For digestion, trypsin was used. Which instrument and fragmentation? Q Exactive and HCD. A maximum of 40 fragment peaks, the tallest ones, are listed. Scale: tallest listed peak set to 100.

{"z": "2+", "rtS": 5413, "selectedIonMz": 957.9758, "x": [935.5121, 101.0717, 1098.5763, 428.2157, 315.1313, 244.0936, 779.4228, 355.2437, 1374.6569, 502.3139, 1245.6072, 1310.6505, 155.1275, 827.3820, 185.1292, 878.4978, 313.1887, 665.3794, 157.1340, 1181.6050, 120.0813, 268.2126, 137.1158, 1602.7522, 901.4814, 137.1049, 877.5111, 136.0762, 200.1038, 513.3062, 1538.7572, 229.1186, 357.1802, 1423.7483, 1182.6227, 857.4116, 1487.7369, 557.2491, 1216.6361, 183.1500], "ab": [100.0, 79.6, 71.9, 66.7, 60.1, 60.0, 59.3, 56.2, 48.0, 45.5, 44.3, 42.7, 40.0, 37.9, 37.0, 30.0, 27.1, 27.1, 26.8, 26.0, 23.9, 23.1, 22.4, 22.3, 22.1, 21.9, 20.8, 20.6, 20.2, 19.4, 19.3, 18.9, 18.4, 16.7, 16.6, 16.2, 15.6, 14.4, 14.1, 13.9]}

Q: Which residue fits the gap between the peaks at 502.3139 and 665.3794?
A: Difference 163.0655, in line with tyrosine (Y) (residue mass 163.0633).

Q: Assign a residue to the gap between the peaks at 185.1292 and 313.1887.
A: That is a gap of 128.0595, so it matches glutamine (Q) (residue mass 128.0586).

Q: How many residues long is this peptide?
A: It contains 16 residues.

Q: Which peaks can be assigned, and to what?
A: 935.51: y(8), 101.07: imm(Q), 1098.58: y(9), 428.22: b(4), 315.13: internal AQD, 244.09: internal QD, 779.42: y(6), 355.24: y(3), 1374.66: y(11), 502.31: y(4), 1245.61: y(10), 1310.65: y(11)-CH4SO, 155.13: y(1), 185.13: b(2), 878.50: y(7), 313.19: b(3), 665.38: y(5), 157.13: a(2), 120.08: imm(F), 268.21: y(2), 137.12: y(1)-H2O, 136.08: imm(Y), 200.10: internal AQ, 229.12: internal DL, 357.18: internal QDL, 1423.75: y(12)-CH4SO, 857.41: y(14)-NH3^2, 1487.74: y(12)

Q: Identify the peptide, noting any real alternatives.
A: IAQDLEM(+15.99)YGVNYFSIK(+8.01)
Conf.: very strong, 99%
Close rivals: none

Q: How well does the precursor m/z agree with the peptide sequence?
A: Referenced to the computed m/z of 957.9735, the error is +2.4 ppm.

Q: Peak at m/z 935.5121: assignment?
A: What appears at m/z 935.5121 is y(8), namely the last 8 residues (GVNYFSIK), charge 1+.

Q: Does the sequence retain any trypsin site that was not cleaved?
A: No site was missed.

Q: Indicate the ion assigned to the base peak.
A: m/z 935.5121 is y(8): the last 8 residues (GVNYFSIK), charge 1+.